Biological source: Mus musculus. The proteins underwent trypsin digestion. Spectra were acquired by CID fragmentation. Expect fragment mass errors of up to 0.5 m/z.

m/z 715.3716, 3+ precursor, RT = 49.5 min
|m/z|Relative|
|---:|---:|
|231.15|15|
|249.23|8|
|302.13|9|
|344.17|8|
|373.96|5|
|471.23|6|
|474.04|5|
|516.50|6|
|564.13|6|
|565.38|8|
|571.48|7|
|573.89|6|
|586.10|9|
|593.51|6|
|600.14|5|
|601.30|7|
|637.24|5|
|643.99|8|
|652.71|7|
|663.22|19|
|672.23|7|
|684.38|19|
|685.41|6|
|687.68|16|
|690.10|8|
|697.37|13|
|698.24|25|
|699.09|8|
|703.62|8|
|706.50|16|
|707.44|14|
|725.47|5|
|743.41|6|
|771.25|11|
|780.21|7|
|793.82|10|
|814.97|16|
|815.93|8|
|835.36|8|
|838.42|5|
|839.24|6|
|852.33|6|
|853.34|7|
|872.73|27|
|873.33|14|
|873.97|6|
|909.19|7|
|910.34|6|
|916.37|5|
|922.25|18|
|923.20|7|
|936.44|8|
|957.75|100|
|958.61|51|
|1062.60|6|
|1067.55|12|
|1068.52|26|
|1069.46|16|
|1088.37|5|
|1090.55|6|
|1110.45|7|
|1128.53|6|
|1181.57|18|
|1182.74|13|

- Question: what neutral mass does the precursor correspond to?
  A neutral mass of 2143.093 Da follows from (m/z − 1.00728) × 3.

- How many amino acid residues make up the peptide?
  It contains 21 residues.

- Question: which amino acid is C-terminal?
  That is lysine (K).

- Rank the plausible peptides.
  VMAVDALASSHPLSSPADEIK[Label:13C(6)]
Confidence: 99%
Other possibilities: none found

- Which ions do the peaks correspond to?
  b2 (231.15); y2-NH3 (249.23); b3 (302.13); y12^2+ (643.99); y13^2+ (687.68); b8 (771.25); y16^2+ (814.97); y8-NH3 (835.36); y8 (852.33); y17^2+ (872.73); y18^2+ (922.25); y19^2+ (957.75); y10 (1062.60); y11-H2O (1181.57); y11-H2O 13C (1182.74)

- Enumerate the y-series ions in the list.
  y8, y10, y12, y13, y16, y17, y18 and y19.

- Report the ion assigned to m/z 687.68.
  Assignment for m/z 687.68: y13^2+, i.e. the last 13 residues (SSHPLSSPADEIK), charge 2+.

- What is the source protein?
  Aminopeptidase N (Anpep, P97449), residues 442 to 462.